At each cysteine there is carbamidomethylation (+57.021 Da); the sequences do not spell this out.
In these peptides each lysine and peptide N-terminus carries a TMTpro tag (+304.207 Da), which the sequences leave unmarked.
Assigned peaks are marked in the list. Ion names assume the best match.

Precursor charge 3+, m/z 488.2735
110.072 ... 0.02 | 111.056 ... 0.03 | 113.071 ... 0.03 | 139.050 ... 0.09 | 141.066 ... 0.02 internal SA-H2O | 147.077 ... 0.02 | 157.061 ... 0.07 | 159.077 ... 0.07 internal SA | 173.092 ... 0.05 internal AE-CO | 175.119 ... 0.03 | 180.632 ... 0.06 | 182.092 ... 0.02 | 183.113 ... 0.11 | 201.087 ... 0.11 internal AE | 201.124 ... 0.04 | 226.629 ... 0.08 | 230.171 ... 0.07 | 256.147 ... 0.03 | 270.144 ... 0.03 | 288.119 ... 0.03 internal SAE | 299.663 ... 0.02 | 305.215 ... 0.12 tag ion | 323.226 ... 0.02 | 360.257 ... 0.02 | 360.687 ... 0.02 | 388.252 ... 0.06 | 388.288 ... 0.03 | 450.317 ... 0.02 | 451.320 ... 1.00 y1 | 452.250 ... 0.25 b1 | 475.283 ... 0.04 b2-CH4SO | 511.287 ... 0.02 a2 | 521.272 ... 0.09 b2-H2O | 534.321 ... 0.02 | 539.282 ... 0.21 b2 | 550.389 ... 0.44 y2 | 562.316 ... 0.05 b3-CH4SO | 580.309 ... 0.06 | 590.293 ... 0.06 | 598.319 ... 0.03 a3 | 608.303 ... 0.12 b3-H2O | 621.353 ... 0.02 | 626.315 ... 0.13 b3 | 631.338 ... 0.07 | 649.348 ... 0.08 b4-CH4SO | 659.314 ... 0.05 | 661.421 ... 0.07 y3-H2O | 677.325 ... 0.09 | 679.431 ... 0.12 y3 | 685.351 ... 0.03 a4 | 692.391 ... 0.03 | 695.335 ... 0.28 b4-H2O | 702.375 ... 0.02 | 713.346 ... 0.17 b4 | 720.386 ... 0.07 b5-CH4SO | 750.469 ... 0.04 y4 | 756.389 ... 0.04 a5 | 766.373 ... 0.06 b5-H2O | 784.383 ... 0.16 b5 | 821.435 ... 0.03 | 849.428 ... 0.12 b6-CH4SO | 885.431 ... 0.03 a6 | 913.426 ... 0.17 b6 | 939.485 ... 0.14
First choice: M[Oxidation]SSSAEVK
Estimated confidence: 0.99
Elemental formula: C49[13C]14H109N11[15N]4O21S
Mass error: -0.5 ppm
Protein match: Glutathione S-transferase kappa 1 (GSTK1, A0A9F2WMG5)
Location: 110-117

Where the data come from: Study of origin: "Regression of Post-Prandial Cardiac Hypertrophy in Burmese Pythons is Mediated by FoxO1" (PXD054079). The sample was taken from Python bivittatus. Experimental condition: material: heart ventricle tissue; mixed: pooled feeding timepoints (TMT multiplex). Enzyme: trypsin. The mass spectrometer used for acquisition was Q Exactive HF-X. Processing: isotope clusters collapsed and converted to charge 1; other peaks left as measured.